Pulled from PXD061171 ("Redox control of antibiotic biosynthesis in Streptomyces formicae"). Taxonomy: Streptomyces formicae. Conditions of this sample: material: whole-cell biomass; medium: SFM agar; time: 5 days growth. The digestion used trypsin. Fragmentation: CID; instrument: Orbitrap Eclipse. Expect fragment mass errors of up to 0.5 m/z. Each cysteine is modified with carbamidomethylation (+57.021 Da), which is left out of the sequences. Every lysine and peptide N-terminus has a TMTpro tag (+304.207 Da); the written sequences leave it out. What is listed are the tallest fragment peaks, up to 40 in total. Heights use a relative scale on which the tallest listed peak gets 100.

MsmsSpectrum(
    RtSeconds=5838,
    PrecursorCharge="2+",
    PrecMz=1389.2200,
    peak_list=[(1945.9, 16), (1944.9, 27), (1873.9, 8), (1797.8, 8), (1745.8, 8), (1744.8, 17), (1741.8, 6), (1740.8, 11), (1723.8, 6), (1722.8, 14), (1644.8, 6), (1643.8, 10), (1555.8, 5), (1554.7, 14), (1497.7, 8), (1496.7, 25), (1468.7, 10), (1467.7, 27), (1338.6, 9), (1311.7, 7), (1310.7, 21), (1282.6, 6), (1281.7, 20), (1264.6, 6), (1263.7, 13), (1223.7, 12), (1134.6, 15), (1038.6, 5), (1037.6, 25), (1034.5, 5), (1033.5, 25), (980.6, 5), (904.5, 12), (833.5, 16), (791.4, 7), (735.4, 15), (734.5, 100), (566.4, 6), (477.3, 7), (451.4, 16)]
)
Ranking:
#1 GDISNLETFGESWGFVPADK: confident, 99%
Modifications: only the fixed ones; Molecular formula: C114[13C]14H191N25[15N]4O39; Bond coverage: 15 of 19; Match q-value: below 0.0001; Source protein: Alpha-amylase (KY5_2222, A0A291Q620); Position in protein: 290-309; Organism: Streptomyces formicae; Neutral mass: 2776.425 Da
Interpreted peaks: 451.4 -> y1 | 566.4 -> y2 | 734.5 -> y4 | 833.5 -> y5 | 980.6 -> y6 | 1037.6 -> y7 | 1223.7 -> y8 | 1310.7 -> y9 | 1496.7 -> y11 | 1643.8 -> y12 | 1744.8 -> y13 | 1873.9 -> y14 | 477.3 -> b2 | 791.4 -> b5 | 904.5 -> b6 | 1033.5 -> b7 | 1134.6 -> b8 | 1281.7 -> b9 | 1338.6 -> b10 | 1467.7 -> b11 | 1554.7 -> b12 | 1740.8 -> b13 | 1797.8 -> b14 | 1944.9 -> b15 | 1263.7 -> b9-H2O | 1722.8 -> b13-H2O | 735.4 -> y4 isotope | 1034.5 -> b7 isotope | 1038.6 -> y7 isotope | 1282.6 -> b9 isotope | 1311.7 -> y9 isotope | 1468.7 -> b11 isotope | 1497.7 -> y11 isotope | 1555.8 -> b12 isotope | 1644.8 -> y12 isotope | 1741.8 -> b13 isotope | 1745.8 -> y13 isotope | 1945.9 -> b15 isotope